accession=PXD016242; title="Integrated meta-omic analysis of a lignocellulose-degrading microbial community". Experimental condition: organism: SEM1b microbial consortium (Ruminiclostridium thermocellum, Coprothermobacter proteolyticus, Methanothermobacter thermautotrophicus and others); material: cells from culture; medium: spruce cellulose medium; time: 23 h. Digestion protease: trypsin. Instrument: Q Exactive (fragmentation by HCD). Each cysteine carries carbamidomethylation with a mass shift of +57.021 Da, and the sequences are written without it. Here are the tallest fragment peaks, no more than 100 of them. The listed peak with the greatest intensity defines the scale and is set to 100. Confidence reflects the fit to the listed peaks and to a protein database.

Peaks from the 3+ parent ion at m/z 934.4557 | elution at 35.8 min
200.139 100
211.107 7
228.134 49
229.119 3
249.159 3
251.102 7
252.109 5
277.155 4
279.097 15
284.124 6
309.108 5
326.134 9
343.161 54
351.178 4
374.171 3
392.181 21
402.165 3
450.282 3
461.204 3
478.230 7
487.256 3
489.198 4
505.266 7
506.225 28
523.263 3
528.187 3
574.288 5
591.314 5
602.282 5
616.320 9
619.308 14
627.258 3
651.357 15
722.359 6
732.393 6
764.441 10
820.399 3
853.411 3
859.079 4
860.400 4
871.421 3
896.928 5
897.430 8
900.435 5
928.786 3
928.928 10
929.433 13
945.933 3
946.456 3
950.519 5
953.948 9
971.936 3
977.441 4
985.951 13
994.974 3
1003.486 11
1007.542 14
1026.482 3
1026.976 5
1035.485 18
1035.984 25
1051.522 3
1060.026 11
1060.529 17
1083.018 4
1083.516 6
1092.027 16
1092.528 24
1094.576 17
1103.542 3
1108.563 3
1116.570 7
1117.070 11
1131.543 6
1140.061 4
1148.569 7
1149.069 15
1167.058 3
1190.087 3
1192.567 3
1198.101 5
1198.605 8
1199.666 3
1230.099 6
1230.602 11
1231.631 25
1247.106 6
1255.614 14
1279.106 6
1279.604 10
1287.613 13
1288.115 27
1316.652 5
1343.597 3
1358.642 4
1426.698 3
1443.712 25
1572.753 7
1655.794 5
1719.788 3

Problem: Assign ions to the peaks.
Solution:
y_3+ +FRK	450.282
y_5+ +SN	651.357
y_6+ +I	764.441
y_7+ +W	950.519
y_8+ +G	1007.542
y_9+ +S	1094.576
y_10+ +H	1231.631
y_10++	616.320
y_12+ +PD	1443.712
y_12++	722.359
y_13+ +E	1572.753
y_14+ +M[Oxidation]	1719.788
y_14++	860.400
y_15++ +H	928.928
y_16++ +N	985.951
y_17++ +V	1035.485
y_18++ +I	1092.027
y_19++ +L	1148.569
y_20++ +Y	1230.099
y_20+++	820.399
y_21++ +D	1287.613
b_2+ +NI	228.134
b_3+ +D	343.161
b_4+ +Y	506.225
b_5+ +L	619.308
b_6+ +I	732.393
b_11+	1358.642
y_12-NH3+	1426.698
y_14-CH4SO+	1655.794
y_15-CH4SO++	896.928
y_16-CH4SO++	953.948
y_16-NH3++	977.441
y_17-CH4SO++	1003.486
y_17-H2O++	1026.482
y_17-NH3++	1026.976
y_18-CH4SO++	1060.026
y_18-H2O++	1083.018
y_18-NH3++	1083.516
y_19-CH4SO++	1116.570
y_19-NH3++	1140.061
y_20-CH4SO++	1198.101
y_21-CH4SO++	1255.614
y_21-NH3++	1279.106
b_2-NH3+	211.107
b_3-NH3+	326.134
b_4-NH3+	489.198
b_5-NH3+	602.282
a_2+	200.139
a_4+	478.230
a_5+	591.314
prec-NH3+++	928.786
internal-ID	229.119
internal-YL-CO	249.159
internal-DY-CO	251.102
internal-NH	252.109
internal-YL	277.155
internal-DY	279.097
internal-VNH	351.178
internal-IDY	392.181
internal-IDYL	505.266
internal-NHM[Oxidation]E	528.187
y_15-CH4SO++ M+1	897.430
y_15++ M+1	929.433
y_17++ M+1	1035.984
y_18-CH4SO++ M+1	1060.529
y_18++ M+1	1092.528
y_19-CH4SO++ M+1	1117.070
y_19++ M+1	1149.069
y_20-CH4SO++ M+1	1198.605
y_20++ M+1	1230.602
y_21-NH3++ M+1	1279.604
y_21++ M+1	1288.115

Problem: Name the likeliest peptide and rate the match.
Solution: NIDYLIVNHM[Oxidation]EPDHSGWISNFRK (prob. 99%)